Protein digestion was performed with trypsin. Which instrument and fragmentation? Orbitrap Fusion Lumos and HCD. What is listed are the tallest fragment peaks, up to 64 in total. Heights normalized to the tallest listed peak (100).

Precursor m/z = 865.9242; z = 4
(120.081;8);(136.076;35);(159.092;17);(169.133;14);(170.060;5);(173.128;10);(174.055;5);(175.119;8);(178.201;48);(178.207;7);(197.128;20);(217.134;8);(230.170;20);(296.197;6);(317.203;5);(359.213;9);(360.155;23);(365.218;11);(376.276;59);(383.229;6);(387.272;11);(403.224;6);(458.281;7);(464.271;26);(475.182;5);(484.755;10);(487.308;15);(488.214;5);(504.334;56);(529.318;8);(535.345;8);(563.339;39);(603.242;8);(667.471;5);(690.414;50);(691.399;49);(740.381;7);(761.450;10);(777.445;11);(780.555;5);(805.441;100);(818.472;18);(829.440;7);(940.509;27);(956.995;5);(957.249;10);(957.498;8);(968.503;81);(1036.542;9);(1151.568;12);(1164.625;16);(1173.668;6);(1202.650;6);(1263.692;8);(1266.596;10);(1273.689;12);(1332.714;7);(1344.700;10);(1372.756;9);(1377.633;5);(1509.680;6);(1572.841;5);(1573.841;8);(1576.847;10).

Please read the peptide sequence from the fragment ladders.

The precursor m/z of 865.9242 at charge 4+ translates to a neutral mass of 3459.668 Da.

Beginning at water plus a proton (19.018), read the y ions from the C-terminus:
y1 376.276: +357.258 = K(+229.16)
y2 504.334: +128.058 = Q
y3 690.414: +186.080 = W
y4 761.450: +71.036 = A
y5 818.472: +57.022 = G
y ion 1036.542: +218.070 = a gap that could be A + M(+15.99), or M + S
y ion 1151.568: +115.026 = D
y ion 1266.596: +115.028 = D
y ion 1509.680: +243.084 = a gap that could be D + Q, or E + N, or G + W
Last y ion to whole peptide (MH+): 1950.99 = a gap that this step does not resolve

b ladder (N-terminus first), start = proton (1.007):
b1 317.203: +316.196 = S with the terminal +229.16
b2 464.271: +147.068 = F
b3 563.339: +99.068 = V
b4 691.399: +128.060 = Q
b5 805.441: +114.042 = N
b6 968.503: +163.062 = Y
b8 1164.625: +196.122 = a gap that could be P + V
b9 1263.692: +99.067 = V

Given the precursor mass, the b ion at 1263.692 and the y ion at 1509.680 break bonds that are 688.31 apart: a gap that this step does not resolve

The steps fix [TMT6plex]-SFVQNY{196.122}V{688.31}{243.084}DD{218.070}GAWQK[TMT6plex], where a mass stands for residues that they leave open.

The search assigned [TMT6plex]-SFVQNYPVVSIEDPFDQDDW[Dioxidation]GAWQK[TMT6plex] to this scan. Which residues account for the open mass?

196.122: PV, 196.121 by calculation
688.31: SIEDPF, 688.307 by calculation
243.084: DQ, 243.086 by calculation
218.070: W[Dioxidation], 218.069 by calculation
Whole peptide: calculated 3459.666 Da, measured 3459.668.

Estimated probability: 90%
Assignments:
imm. F 120.081
imm. Y 136.076
imm. W 159.092
int. PV-28 169.133
int. PV 197.128
whole tag 230.170
int. PVV 296.197
b1 317.203
int. DPF 360.155
y1 376.276
int. PVVS 383.229
b2 464.271
int. DPFD 475.182
y2-17 487.308
int. PFDQ 488.214
y2 504.334
a3 535.345
b3 563.339
int. PFDQD 603.242
y3 690.414
b4 691.399
y4 761.450
a5 777.445
b5 805.441
y5 818.472
a6 940.509
b6 968.503
y6 1036.542
y7 1151.568
b8 1164.625
b9 1263.692
y8 1266.596
b10-18 1332.714
y9-17 1377.633
y10 1509.680